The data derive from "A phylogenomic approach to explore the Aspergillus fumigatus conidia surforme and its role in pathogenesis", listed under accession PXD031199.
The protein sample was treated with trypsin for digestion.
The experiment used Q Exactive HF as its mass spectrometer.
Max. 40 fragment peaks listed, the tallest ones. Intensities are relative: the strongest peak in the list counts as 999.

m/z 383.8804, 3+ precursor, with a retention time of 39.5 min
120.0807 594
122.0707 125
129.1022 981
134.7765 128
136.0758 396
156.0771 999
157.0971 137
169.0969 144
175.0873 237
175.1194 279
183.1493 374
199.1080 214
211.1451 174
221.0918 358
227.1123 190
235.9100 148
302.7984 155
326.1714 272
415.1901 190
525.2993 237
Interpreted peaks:
y1 +H 156.0771
y2 +A 227.1123
y4 +TS 415.1901
b5 525.2993
internal PLD 326.1714
Best candidate: KAPLDPLTSAH
Confidence in the match: 90%
Could also be: nothing close
Mods: none | Elemental formula: C51H84N14O16 | Calculated monoisotopic mass: 1148.6190 Da | Precursor mass error: +0.3 ppm | Share of listed intensity explained: 30% | Backbone bonds with an ion: 4 of 10 | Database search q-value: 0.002 | Precursor neutral mass: 1148.619 Da | Specificity: one end was not made by the enzyme | Order taken from the database: K1-D5, P6-L7, T8-S9